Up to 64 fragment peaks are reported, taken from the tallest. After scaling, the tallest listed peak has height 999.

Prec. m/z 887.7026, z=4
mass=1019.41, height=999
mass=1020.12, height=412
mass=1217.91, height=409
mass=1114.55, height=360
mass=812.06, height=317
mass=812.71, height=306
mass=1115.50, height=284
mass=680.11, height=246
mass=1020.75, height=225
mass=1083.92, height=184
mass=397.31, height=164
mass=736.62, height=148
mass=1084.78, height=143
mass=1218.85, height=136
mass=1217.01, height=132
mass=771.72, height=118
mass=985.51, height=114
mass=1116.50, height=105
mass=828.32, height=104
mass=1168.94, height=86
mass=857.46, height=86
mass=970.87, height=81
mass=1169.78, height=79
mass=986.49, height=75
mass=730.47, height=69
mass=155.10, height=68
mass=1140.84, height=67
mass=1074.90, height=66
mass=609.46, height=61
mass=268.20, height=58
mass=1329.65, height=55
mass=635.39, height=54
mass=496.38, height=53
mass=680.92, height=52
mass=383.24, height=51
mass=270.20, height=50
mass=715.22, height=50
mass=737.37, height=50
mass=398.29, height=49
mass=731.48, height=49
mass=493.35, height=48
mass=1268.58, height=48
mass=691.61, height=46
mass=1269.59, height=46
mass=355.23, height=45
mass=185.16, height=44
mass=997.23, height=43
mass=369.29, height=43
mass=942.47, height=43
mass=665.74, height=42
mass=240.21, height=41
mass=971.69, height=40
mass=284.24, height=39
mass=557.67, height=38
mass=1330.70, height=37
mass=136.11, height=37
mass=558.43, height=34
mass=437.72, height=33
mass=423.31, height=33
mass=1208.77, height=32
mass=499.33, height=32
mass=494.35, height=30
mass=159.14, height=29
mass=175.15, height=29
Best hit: ITFHGEGDQEPGLEPGDIIIVLDQ[Deamidated]KDHAVFTR
Reliability: 0.50
Next best: ITFHGEGDQEPGLEPGDIIIVLDQKDHAVFTR with an M+1 precursor, probability 0.25
The extra dalton could be deamidation or an isotope peak.
Precursor neutral mass: 3546.781 Da
What each peak is under the best match: 175.15 is y1; 423.31 is y3; 493.35 is b9^2+; 499.33 is b4; 609.46 is y10^2+; 680.11 is y18^3+; 730.47 is y6; 812.06 is y22^3+; 828.32 is y14^2+ or y7-NH3; 857.46 is b8; 970.87 is y17^2+; 985.51 is b9; 986.49 is b9 M+1; 1019.41 is y18^2+; 1083.92 is y19^2+; 1114.55 is b10; 1115.50 is b10 M+1; 1140.84 is y20^2+; 1168.94 is y21^2+; 1208.77 is y22-H2O^2+; 1217.91 is y22^2+; 1268.58 is b12; 1269.59 is b12 M+1

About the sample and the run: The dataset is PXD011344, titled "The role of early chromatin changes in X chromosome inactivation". Taxonomy: Mus musculus. Experimental condition: strain: TX1072 female embryonic stem cell line or derived clone; material: embryonic stem cell nuclear extract; extract: anti-FLAG immunoprecipitation, on-bead digest. The peptides come from proteins digested with trypsin. Instrument: Orbitrap Fusion; fragmentation: HCD. Fragments were measured at unit resolution, so match them within 0.5 m/z.